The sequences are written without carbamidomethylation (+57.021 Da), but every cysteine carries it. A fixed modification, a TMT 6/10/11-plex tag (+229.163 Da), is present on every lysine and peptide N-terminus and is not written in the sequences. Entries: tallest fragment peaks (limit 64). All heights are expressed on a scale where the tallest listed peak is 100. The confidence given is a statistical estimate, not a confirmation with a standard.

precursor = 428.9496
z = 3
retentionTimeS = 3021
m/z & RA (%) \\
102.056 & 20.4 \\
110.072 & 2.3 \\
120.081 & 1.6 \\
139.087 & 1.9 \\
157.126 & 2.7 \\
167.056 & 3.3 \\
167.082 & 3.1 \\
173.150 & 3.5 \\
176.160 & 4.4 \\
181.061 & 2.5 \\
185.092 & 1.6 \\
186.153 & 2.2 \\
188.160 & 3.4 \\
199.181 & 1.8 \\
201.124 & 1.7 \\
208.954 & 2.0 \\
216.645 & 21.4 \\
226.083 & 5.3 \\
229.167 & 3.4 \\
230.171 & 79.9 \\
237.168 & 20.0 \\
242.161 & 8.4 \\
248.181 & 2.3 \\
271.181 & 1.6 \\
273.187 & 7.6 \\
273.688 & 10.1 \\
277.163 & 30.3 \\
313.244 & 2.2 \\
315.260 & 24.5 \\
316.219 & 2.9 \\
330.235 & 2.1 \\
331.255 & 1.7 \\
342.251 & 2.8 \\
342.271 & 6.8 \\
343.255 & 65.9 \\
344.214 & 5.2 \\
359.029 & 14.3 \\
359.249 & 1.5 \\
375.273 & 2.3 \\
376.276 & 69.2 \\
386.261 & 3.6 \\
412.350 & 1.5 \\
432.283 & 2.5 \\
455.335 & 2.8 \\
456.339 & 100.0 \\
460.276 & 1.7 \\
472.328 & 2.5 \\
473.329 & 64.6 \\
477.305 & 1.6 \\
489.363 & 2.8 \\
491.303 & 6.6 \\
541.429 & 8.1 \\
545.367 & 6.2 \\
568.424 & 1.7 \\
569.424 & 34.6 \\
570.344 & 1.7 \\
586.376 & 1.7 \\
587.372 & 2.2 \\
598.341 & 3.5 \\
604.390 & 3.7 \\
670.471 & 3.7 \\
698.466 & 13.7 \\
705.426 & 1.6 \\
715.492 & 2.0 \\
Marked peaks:
102.06: Imm-E
230.17: cleaved tag
237.17: y2++
315.26: a1+
343.26: b1+
359.25: y1-NH3+
376.28: y1+
456.34: b2+
473.33: y2+
541.43: a3+
569.42: b3+
570.34: y3-NH3+
587.37: y3+
670.47: a4+
698.47: b4+
Peptide matches:
1. LLLENPK - about even
2. ILIENPK - about even
These differ only by I and L, which have the same mass.
Neutral mass: 1283.827 Da

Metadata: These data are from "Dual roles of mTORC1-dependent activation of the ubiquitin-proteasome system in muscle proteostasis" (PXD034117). Biological source: Mus musculus. Sample details: material: skeletal muscle. Peptides were generated by digestion with trypsin. Tandem mass spectra were obtained on Q Exactive HF.